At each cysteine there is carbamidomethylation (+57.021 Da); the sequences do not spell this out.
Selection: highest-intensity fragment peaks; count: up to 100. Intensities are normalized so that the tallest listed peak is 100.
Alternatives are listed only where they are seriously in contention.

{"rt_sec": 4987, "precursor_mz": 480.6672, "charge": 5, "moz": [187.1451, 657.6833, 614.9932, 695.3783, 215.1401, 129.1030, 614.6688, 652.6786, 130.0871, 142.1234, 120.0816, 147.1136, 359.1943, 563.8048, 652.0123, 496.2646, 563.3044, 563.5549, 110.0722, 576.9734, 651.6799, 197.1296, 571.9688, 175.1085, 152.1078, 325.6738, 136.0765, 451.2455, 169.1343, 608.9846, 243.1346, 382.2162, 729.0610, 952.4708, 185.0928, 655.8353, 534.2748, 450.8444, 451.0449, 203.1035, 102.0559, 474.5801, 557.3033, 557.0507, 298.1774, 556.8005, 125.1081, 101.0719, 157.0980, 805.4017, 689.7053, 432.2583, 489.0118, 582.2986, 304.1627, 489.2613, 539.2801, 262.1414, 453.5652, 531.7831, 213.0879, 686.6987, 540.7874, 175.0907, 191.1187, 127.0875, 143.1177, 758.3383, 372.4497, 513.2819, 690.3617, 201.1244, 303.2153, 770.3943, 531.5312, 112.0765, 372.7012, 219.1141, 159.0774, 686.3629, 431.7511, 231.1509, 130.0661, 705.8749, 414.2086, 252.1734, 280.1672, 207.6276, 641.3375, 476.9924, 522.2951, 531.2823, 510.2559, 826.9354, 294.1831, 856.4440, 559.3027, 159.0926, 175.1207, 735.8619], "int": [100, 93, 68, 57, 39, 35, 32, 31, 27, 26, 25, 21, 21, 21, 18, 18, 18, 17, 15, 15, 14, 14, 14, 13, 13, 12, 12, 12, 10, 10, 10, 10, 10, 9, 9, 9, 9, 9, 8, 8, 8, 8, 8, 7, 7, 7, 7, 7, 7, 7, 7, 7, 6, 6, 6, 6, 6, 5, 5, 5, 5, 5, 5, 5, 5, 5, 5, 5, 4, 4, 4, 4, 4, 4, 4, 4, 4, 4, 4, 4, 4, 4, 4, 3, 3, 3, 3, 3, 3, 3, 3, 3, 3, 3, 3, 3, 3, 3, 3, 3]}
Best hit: LTTLELLEVRRQQEEEERK, confident
PTMs: none | Chemical formula: C101H175N31O36 | Precursor mass error: +7.5 ppm | Matched intensity: 42% | Bond coverage: 10 of 18 | Protein match: Spectrin beta chain, non-erythrocytic 1 (SPTBN1, Q01082) | Organism: Homo sapiens | Measured neutral mass: 2398.300 Da | Residues whose order the peaks leave open: L1-T2, V9-E16
Peak labels: y1 = 147.1136; y2 = 303.2153; y3 = 432.2583; y11³⁺ = 496.2646; y12³⁺ = 539.2801; y13³⁺ = 576.9734; y14³⁺ = 614.6688; y15³⁺ = 657.6833; y16³⁺ = 695.3783; y17³⁺ = 729.0610; b2 = 215.1401; y1-H2O = 129.1030; y1-NH3 = 130.0871; y3-H2O²⁺ = 207.6276; y13-NH3²⁺ = 856.4440; b2-H2O = 197.1296; b3-H2O = 298.1774; a2 = 187.1451; imm(Q) = 101.0719; imm(E) = 102.0559

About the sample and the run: Biological source: Homo sapiens. Sample conditions: method: Q Exactive, LC-MS/MS. The sample was digested using trypsin. Which fragmentation method? HCD.